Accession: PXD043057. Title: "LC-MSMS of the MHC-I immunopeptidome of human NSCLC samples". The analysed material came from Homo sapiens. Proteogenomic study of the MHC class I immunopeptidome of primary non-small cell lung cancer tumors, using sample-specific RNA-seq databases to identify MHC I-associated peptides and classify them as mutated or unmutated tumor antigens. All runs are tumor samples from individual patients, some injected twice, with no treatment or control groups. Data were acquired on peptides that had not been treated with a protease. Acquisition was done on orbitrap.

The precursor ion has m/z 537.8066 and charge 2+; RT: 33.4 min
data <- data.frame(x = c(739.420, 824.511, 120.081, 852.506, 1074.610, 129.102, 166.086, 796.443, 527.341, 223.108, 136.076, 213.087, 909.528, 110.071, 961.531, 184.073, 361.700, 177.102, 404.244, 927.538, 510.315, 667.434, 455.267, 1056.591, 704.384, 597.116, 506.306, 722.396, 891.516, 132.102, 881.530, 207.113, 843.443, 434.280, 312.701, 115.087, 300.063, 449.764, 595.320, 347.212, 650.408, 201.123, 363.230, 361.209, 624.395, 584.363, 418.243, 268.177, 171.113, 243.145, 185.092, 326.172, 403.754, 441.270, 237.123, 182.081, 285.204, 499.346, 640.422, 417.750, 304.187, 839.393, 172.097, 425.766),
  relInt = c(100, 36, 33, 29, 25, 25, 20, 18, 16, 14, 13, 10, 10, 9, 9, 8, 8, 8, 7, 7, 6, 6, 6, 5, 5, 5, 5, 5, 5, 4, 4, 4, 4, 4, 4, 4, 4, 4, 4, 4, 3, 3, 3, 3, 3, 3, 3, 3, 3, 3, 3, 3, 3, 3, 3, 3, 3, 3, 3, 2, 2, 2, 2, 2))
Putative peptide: KRKNPDLGF
Est. probability: 0.99
Other possibilities: none in contention
Formula: C48H79N15O13; Monoisotopic mass: 1073.5982 Da; Mass error: +0.4 ppm; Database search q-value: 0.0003; Taxon: Homo sapiens; Neutral mass: 1073.599 Da; Order not fixed by the main ion series: K1-R2, K3-N4
Annotation: 120.08 is immonium F | 166.09 is y1 | 171.11 is LG internal | 185.09 is PD-CO internal | 213.09 is PD internal | 223.11 is y2 | 243.15 is KN internal | 268.18 is b2-NH3 | 285.20 is b2 | 304.19 is b5-NH3^2 | 312.70 is b5^2 | 326.17 is PDL internal | 361.21 is b6-H2O^2 | 361.70 is b6-NH3^2 | 417.75 is b7-H2O^2 | 418.24 is b7-NH3^2 | 455.27 is b8^2 | 499.35 is a4 | 510.32 is b4-NH3 | 527.34 is b4 | 624.40 is b5 | 722.40 is b6-NH3 | 739.42 is b6 | 824.51 is a7 | 852.51 is b7 | 881.53 is a8 | 891.52 is b8-H2O | 909.53 is b8 | 1074.61 is precursor